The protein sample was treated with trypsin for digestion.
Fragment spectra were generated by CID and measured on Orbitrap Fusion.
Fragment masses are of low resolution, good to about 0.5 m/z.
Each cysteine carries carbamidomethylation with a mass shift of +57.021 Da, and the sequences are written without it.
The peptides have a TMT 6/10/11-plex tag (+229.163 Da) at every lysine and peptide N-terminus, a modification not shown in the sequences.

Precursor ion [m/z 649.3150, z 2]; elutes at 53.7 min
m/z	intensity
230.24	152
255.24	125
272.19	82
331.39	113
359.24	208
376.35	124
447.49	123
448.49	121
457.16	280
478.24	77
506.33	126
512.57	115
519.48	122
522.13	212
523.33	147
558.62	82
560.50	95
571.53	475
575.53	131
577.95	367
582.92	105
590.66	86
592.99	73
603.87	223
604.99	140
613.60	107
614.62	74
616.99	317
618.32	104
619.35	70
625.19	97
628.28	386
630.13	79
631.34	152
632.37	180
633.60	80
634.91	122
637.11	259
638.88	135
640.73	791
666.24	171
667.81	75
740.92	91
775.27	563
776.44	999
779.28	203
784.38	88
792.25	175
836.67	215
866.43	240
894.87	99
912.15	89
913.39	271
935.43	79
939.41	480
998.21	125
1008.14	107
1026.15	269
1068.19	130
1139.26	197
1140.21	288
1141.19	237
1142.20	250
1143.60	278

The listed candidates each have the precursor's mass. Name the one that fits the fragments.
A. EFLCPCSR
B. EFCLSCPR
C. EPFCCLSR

B
Tally of matched b and y ions: 7 for A, 11 for B and 2 for C.

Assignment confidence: 99%
Peak annotations: 255.24 = y2-NH3, 272.19 = y2, 331.39 = a1, 359.24 = b1, 478.24 = a2, 506.33 = b2, 632.37 = y5, 640.73 = precursor-H2O²⁺, 666.24 = b3, 775.27 = y6-NH3, 779.28 = b4, 792.25 = y6, 866.43 = b5, 939.41 = y7